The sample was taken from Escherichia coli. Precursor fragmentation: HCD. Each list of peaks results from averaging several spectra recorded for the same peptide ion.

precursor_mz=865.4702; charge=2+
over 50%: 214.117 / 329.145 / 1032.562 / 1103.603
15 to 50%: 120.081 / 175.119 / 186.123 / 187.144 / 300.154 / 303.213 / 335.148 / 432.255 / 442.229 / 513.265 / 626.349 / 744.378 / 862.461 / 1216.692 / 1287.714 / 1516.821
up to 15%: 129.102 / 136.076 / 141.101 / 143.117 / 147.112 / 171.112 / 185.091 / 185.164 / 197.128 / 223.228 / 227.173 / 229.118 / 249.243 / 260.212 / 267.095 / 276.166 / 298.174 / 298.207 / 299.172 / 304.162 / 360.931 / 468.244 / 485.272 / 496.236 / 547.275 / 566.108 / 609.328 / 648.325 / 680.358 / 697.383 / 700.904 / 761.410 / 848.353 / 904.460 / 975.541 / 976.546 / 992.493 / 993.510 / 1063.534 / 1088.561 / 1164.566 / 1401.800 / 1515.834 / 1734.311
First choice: N(deam)VDLALAGITITDERK (prob. 99%)
Modifications: deamidation on N1 | Intensity explained: 45% | Bond coverage: 14 of 15 | Protein's organism: Escherichia coli
Assignments: 129.102 -> y1-H2O, 147.112 -> y1, 298.207 -> internal-LAL, 300.154 -> internal-DLA, 303.213 -> y2, 432.255 -> y3, 496.236 -> b5-H2O, 547.275 -> y4, 609.328 -> b6-H2O, 648.325 -> y5, 680.358 -> b7-H2O, 700.904 -> y13 2+, 744.378 -> y6-NH3, 761.410 -> y6, 862.461 -> y7, 975.541 -> y8, 1032.562 -> y9, 1103.603 -> y10, 1216.692 -> y11, 1287.714 -> y12, 1515.834 -> y14, 1516.821 -> y14 isotope